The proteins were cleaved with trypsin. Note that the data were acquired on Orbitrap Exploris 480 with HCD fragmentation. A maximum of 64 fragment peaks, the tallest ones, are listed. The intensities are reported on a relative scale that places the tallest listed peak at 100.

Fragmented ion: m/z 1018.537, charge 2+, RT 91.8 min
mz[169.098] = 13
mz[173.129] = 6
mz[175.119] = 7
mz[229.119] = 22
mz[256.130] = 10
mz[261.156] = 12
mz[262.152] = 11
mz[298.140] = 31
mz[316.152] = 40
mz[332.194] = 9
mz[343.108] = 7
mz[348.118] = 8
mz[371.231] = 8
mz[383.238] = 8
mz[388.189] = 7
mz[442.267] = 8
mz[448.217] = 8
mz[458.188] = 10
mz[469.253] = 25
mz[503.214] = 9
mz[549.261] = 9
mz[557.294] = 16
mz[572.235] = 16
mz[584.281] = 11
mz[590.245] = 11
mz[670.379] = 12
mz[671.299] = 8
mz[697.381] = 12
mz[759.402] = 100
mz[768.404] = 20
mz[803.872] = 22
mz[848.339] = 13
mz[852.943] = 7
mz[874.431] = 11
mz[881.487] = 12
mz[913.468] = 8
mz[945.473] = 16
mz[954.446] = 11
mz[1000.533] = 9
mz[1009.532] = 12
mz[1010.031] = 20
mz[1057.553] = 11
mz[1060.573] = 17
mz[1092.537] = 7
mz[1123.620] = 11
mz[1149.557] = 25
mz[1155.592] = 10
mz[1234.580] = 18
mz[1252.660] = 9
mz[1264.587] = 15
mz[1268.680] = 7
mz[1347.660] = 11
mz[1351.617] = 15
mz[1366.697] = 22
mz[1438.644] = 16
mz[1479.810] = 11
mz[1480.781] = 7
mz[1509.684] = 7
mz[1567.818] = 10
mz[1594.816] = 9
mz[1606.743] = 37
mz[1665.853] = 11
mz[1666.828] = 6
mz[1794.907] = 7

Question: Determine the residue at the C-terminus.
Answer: Lysine, K.

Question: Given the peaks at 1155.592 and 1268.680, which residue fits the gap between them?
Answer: Gap of 113.088 observed, consistent with residue mass 113.084 for leucine or isoleucine (L/I).

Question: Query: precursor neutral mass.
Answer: It is 2035.059 Da, since (m/z − 1.00728) × 2 gives that value.

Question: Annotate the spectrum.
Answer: y2 +NK at 261.16 | y3 +A at 332.19 | y4 +H at 469.25 | y5 +D at 584.28 | y7 +AL at 768.40 | y8 +I at 881.49 | y10 +LE at 1123.62 | y11 +E at 1252.66 | y12 +N at 1366.70 | y14 +DI at 1594.82 | y15 +A at 1665.85 | y16 +E at 1794.91 | b3 +KLE at 371.23 | b4 +A at 442.27 | b5 +D at 557.29 | b6 +I at 670.38 | b8 +NE at 913.47 | b10 +LE at 1155.59 | b11 +I at 1268.68 | b14 +ALD at 1567.82 | b15 2+ +H at 852.94 | precursor-H2O 2+ at 1009.53 | precursor-NH3 2+ at 1010.03

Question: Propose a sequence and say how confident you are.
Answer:
- KLEADINELEIALDHANK (0.99)

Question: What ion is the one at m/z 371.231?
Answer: The peak at m/z 371.231 belongs to b3, i.e. the first 3 residues (KLE), charge 1+.